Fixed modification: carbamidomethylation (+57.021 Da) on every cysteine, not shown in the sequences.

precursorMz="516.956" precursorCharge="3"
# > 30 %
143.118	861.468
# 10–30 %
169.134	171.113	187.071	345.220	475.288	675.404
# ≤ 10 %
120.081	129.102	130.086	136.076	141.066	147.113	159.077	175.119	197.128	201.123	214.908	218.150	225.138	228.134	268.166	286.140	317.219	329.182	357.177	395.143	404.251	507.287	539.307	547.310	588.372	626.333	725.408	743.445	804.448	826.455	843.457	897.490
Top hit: ADVAVPVATVSGVHAR
Probability: 0.99
PTMs: none
Matched intensity: 18%
Backbone bonds with an ion: 10 of 15
Taxon: Brachypodium distachyon
Measured neutral mass: 1547.846 Da
Residues the ladder does not order: A1-D2, P6-V7, G12-A15
Peak assignments:
159.08: a2
175.12: y1
187.07: b2
286.14: b3
329.18: a4
357.18: b4
539.31: y5
547.31: y11++
626.33: y6
725.41: y7
826.46: y8
897.49: y9

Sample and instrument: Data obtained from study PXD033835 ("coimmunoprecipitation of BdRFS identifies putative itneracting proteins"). Sample from Brachypodium distachyon. Sample details: material: leaf; health: healthy; extract: co-immunoprecipitation eluate, in-gel trypsin digest. enzyme=trypsin. The mass spectrometer used was Q Exactive HF, with HCD as the fragmentation method.